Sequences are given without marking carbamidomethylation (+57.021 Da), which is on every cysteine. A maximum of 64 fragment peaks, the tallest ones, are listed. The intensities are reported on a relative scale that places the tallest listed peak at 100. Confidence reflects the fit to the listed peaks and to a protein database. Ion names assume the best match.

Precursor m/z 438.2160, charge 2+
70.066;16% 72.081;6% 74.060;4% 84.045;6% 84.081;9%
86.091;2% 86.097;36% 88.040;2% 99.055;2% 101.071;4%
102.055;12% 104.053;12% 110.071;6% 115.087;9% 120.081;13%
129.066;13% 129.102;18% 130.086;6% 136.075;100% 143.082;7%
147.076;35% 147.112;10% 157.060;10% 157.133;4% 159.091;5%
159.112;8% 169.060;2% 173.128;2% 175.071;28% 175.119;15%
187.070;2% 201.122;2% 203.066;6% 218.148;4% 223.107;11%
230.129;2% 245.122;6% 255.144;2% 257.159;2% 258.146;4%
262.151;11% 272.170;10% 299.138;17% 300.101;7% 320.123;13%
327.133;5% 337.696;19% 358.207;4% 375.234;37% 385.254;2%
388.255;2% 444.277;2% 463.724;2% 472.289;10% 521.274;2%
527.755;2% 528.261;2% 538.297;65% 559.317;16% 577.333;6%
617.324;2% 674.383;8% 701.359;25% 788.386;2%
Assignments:
175.119	y1 +R
262.151	y2 +S
375.234	y3 +L
538.297	y4 +Y
701.359	y5 +Y
788.386	y6 +S
175.071	b2 +SS
245.122	y2-NH3
358.207	y3-NH3
521.274	y4-NH3
157.060	b2-H2O
320.123	b3-H2O
147.076	a2
173.128	internal LS-CO
201.122	internal LS
299.138	internal YY-CO
327.133	internal YY
86.097	imm L/I
136.075	imm Y
Putative IDs:
1. SSYYLSR (confidence 99%)
Mods: none
Chemical formula: C39H58N10O13
Mass error: -1.2 ppm
Bond coverage: 6 of 6

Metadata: Organism of origin: Nasonia vitripennis. The proteins underwent trypsin digestion. Instrument: Q Exactive HF.